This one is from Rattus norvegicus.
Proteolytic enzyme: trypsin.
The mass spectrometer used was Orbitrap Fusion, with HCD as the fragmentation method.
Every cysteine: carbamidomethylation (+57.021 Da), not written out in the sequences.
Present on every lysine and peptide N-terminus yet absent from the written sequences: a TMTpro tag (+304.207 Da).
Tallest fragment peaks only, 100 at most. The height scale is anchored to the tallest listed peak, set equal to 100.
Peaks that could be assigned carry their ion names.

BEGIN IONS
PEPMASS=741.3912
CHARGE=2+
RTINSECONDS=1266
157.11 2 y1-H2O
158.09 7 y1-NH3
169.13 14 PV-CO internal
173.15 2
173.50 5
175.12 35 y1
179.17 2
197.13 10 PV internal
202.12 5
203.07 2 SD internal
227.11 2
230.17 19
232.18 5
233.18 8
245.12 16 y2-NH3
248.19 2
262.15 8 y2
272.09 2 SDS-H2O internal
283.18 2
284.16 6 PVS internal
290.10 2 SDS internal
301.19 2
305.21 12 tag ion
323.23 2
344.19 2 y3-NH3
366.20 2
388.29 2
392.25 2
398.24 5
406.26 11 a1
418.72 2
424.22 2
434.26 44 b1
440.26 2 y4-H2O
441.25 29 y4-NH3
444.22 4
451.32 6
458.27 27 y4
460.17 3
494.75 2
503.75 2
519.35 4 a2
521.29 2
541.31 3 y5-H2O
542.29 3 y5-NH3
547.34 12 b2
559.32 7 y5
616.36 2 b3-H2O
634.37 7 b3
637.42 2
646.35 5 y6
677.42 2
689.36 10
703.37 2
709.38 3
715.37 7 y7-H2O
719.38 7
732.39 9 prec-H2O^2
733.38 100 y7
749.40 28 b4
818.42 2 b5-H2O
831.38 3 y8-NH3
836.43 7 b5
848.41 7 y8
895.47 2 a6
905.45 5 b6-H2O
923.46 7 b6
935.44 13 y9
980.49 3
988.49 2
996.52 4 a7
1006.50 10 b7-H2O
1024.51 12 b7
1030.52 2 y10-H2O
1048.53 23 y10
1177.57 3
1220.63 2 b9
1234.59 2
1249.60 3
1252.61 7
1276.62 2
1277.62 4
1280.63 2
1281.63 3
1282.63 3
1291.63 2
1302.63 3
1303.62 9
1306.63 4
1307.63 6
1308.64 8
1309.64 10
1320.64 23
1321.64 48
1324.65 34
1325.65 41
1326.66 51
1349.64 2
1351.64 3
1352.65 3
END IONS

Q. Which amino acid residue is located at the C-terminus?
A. Residue: arginine (R).

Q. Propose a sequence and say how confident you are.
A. EISDSSTPVSR
How sure: 0.99

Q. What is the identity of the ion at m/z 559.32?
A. That peak, m/z 559.32, is y5: the last 5 residues (TPVSR), charge 1+.

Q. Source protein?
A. UDP-glucose:glycoprotein glucosyltransferase 1 (Uggt1, Q9JLA3), residues 802 to 812 (shared; other genes: 1).